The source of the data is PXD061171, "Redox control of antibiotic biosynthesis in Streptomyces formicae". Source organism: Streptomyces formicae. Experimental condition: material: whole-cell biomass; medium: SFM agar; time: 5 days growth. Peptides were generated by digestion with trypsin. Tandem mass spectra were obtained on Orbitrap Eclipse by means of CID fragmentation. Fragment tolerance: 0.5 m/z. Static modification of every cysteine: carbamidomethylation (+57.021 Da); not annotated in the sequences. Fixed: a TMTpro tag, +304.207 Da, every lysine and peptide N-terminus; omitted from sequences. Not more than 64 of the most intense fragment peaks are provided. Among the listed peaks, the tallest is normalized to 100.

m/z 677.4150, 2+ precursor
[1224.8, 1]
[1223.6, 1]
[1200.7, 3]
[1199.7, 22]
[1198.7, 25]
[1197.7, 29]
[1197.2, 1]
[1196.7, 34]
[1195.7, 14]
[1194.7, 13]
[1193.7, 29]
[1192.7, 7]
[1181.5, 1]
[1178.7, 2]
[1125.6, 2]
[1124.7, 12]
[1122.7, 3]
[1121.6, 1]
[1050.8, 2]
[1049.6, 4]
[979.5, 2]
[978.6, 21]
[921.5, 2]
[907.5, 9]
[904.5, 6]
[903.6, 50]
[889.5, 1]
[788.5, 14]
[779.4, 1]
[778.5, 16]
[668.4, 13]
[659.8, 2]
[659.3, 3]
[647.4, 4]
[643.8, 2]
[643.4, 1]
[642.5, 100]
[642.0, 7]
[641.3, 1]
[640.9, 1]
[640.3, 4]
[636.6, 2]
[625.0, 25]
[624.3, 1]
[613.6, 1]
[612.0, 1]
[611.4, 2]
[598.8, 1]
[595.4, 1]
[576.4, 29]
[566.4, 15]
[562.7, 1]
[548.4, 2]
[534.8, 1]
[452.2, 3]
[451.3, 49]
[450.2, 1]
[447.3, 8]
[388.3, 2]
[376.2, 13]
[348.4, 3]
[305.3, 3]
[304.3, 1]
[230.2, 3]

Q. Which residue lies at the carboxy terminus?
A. K, that is, lysine.

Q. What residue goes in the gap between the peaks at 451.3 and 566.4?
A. That is a gap of 115.1, so it matches aspartate (D) (residue mass 115.0).

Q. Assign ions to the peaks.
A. 348.4 is a1+, 376.2 is b1+, 447.3 is b2+, 451.3 is y1+, 452.2 is y1+ 13C, 566.4 is y2+, 576.4 is b3+, 647.4 is a4+, 668.4 is precursor-H2O++, 778.5 is y4+, 779.4 is y4+ 13C, 788.5 is b5+, 903.6 is b6+, 904.5 is b6+ 13C, 907.5 is y5+, 978.6 is y6+, 979.5 is y6+ 13C

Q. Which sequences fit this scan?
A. AAEVLDK [0.98]

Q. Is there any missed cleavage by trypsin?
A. No missed sites.

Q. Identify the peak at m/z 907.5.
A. The peak at m/z 907.5 belongs to y5+, i.e. the last 5 residues (EVLDK), charge 1+.

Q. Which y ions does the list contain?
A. y1, y2, y4, y5 and y6.